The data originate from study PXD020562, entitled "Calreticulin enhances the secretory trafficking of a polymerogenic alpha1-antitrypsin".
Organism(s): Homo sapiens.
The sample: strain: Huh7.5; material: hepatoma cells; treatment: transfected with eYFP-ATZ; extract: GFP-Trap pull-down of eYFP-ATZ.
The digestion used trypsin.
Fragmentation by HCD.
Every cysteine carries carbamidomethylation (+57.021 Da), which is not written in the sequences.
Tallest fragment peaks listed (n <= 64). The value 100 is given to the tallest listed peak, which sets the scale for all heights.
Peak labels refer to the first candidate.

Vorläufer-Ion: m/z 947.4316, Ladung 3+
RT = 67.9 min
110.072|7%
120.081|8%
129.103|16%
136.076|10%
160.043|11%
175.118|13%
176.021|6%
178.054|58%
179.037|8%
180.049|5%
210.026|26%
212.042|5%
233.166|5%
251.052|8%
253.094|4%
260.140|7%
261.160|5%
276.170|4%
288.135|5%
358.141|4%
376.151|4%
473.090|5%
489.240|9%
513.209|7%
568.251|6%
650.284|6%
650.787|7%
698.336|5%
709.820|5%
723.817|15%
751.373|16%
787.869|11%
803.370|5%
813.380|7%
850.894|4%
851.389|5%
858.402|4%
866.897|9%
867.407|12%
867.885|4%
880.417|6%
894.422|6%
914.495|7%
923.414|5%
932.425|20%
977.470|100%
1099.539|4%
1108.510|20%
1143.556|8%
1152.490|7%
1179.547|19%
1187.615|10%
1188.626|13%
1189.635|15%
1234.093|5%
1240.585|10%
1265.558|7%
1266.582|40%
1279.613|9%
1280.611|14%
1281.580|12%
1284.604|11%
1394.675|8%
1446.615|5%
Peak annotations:
* 175.118 = y_1 +R
* 751.373 = y_6
* 880.417 = y_7 +E
* 977.470 = y_8 +P
* 489.240 = y_8++
* 1108.510 = y_9 +M
* 1179.547 = y_10 +A
* 1266.582 = y_11 +S
* 1394.675 = y_12 +K
* 376.151 = b_3 +YPD
* 513.209 = b_4 +H
* 1152.490 = b_9
* 650.284 = b_10++ +F
* 1446.615 = b_11 +F
* 723.817 = b_11++
* 787.869 = b_12++ +K
* 866.897 = b_14++ +SA
* 932.425 = b_15++ +M
* 1281.580 = y_21-H2O++
* 358.141 = b_3-H2O
* 923.414 = b_15-H2O++
* 253.094 = DH internal
* 276.170 = FK internal
* 110.072 = imm H
* 120.081 = imm F
* 136.076 = imm Y
* 650.787 = b_10++ M+1
* 867.407 = b_14++ M+1
Suggested sequence: YPDHMKQHDFFKSAMPEGYVQER (0.99)
Modifications: none
Elemental formula: C127H182N34O37S2
Calculated monoisotopic mass: 2839.2847 Da
Explained intensity: 54%
Cleavages seen: 12 of 22
Neutral mass: 2839.273 Da
Order not shown by the fragments: Y1-D3, M5-D9, G18-E22